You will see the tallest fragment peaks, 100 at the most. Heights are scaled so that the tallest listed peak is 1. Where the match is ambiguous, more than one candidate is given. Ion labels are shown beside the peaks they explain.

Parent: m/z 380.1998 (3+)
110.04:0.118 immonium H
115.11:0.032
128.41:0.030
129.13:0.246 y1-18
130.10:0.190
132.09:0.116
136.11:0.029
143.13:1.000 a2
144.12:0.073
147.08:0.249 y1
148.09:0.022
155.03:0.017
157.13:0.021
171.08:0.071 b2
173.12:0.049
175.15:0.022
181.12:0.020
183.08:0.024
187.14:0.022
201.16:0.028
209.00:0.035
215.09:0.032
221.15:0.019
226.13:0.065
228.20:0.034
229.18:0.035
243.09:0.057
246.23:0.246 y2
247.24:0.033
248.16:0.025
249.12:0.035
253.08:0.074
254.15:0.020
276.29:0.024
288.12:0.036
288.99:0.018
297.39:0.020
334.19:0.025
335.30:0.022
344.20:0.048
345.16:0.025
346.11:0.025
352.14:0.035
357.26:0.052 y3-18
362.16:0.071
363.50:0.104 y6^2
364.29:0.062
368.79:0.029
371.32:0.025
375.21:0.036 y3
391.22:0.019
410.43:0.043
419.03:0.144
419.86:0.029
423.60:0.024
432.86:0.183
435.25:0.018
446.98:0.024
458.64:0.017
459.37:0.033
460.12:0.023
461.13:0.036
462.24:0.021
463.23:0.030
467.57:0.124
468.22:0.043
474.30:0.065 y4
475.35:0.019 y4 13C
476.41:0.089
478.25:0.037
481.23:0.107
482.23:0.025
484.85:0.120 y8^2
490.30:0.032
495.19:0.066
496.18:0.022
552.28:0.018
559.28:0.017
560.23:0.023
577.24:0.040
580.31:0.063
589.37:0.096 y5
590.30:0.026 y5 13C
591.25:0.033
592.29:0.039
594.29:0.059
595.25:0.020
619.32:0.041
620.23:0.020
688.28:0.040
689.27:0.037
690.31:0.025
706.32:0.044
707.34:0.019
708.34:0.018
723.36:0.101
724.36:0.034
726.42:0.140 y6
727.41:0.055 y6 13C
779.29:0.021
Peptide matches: {"GINQHDVEVK": "99%"}
Molecular formula: C48H79N15O17 | Theoretical neutral mass: 1137.5778 Da | Matched intensity: 43% | Bond coverage: 7 of 9 | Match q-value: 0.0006 | Source protein: Transcriptional regulator, CarD family (Ccel_0340, B8I5Q9) | Protein positions: 143-152 | Protein's organism: Ruminiclostridium cellulolyticum

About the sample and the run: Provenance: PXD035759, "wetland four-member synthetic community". Experimental condition: organism: Ruminiclostridium cellulolyticum + Desulfovibrio vulgaris + Methanospirillum hungatei + Methanosaeta concilii; strain: H10 + Hildenborough + JF-1 + GP6; material: cells (quad-culture cell pellet); medium: modified VM medium with 10 g/L cellulose. The protein sample was treated with trypsin for digestion. Measured on LTQ Orbitrap Elite (HCD). Fragments were measured at unit resolution, so match them within 0.5 m/z.